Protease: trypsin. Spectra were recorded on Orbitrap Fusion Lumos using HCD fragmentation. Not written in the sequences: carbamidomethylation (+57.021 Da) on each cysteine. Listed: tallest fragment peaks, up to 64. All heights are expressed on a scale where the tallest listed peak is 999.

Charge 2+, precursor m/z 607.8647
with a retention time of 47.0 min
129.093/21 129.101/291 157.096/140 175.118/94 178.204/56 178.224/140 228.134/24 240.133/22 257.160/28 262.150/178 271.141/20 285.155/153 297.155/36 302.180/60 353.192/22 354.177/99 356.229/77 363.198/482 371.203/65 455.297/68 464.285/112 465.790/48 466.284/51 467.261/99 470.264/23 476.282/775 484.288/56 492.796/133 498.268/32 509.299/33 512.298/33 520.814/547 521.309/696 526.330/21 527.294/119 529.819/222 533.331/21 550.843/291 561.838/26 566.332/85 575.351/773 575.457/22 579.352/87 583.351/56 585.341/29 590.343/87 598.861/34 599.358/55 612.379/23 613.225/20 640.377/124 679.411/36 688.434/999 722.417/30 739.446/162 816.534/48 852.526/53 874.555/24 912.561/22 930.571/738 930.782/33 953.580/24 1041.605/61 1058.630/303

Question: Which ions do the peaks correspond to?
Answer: {"a2": 129.101, "b2": 157.096, "y1": 175.118, "internal VQ": 228.134, "a3": 257.160, "y2": 262.150, "b3": 285.155, "internal K(+114.04)L": 356.229, "y3": 363.198, "internal QK(+114.04)": 371.203, "internal K(+114.04)LV": 455.297, "y7^2": 465.790, "y4": 476.282, "internal QK(+114.04)L": 484.288, "b9-NH3^2": 512.298, "y8-NH3^2": 521.309, "b4": 527.294, "y8^2": 529.819, "y5": 575.351, "y9^2": 579.352, "internal VQK(+114.04)L": 583.351, "precursor-H2O^2": 598.861, "a5": 612.379, "b5": 640.377, "y6": 688.434, "b6-NH3": 722.417, "b6": 739.446, "b7": 852.526, "y7-H2O": 912.561, "y7": 930.571, "b8": 953.580, "y8-NH3": 1041.605, "y8": 1058.630}

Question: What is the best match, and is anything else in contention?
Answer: GVQK(+114.04)LVLTSR
Match probability: 0.99